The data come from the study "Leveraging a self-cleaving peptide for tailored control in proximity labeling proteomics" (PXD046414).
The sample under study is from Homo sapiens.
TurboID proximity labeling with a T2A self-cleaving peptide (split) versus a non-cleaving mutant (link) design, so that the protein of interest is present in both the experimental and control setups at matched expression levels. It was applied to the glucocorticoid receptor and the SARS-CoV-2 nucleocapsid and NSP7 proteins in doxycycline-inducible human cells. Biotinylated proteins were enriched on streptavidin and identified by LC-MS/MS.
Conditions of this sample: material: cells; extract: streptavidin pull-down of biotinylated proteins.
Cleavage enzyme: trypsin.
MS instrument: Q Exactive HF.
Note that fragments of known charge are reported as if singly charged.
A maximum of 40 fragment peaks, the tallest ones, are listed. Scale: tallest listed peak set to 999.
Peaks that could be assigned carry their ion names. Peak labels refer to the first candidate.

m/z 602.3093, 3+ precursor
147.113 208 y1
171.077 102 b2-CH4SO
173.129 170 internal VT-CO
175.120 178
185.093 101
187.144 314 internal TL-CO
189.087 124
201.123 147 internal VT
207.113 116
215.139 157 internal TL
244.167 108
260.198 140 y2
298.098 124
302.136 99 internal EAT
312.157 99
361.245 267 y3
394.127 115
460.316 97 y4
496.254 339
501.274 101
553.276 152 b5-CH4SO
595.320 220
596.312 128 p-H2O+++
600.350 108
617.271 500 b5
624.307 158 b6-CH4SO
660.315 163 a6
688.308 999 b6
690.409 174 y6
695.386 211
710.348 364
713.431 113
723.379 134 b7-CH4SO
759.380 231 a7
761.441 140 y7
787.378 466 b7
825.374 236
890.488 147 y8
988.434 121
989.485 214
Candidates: {"M(ox)SRPEAVQEATEVTLK": 0.99}
Modifications: oxidation on M1; Formula: C75H129N21O28S; Precursor error: +1.3 ppm; Share of listed intensity explained: 63%; Cleavages seen: 10 of 15; Protein match: Protein AHNAK2 (AHNAK2, Q8IVF2); Location: 101-116; Species: Homo sapiens